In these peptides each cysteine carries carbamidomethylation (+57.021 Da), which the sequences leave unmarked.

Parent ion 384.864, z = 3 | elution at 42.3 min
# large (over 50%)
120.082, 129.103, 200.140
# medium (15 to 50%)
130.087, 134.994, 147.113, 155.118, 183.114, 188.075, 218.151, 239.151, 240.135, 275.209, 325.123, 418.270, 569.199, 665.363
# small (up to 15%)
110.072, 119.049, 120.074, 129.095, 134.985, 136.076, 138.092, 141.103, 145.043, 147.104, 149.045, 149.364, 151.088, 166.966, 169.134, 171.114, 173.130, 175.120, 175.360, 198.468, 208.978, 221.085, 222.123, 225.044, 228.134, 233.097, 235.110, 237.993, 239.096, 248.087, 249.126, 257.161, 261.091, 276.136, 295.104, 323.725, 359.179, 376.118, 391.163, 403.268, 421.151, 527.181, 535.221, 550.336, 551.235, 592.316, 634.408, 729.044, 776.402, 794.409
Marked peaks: y1 +K = 147.113, y2 +K = 275.209, y3 +Q = 403.268, y4 +F = 550.336, y5 +D = 665.363, y6 +E = 794.409, b2 +NL = 228.134, b3 +M = 359.179, y1-H2O = 129.103, y1-NH3 = 130.087, y6-H2O = 776.402, a2 = 200.140, MED internal = 376.118, DFQ internal = 391.163, F immonium = 120.082
First choice: NLMEDFQKK
How sure: 0.99
Modified residues: none; Calculated mass: 1151.5645 Da; Explained intensity: 46%; Bonds covered: 7 of 8; Measured neutral mass: 1151.570 Da; Order not shown by the fragments: N1-L2

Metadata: Species sampled: Homo sapiens. Proteins were digested with trypsin. Fragmentation was carried out by HCD.